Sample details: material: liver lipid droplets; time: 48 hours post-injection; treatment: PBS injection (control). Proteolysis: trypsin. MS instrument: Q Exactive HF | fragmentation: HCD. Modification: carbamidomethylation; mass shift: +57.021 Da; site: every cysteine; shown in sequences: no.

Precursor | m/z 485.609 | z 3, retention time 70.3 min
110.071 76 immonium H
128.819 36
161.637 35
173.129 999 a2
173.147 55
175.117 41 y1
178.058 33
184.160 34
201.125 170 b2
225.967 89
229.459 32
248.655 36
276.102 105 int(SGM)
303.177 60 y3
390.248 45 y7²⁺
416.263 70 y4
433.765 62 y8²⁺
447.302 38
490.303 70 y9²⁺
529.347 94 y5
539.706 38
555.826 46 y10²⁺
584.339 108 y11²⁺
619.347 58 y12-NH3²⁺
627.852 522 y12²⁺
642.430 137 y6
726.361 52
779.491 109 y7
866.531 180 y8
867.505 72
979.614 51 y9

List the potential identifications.
1. SISGMLSHLLLGAR (high)

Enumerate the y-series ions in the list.
y1, y3, y4, y5, y6, y7, y8, y9, y10, y11 and y12.

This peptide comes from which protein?
C1 inhibitor isoform 2 (serping1, A0A2U9BPJ8), residues 268 to 281 (not unique: other genes encoding it, 1).

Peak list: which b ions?
b2.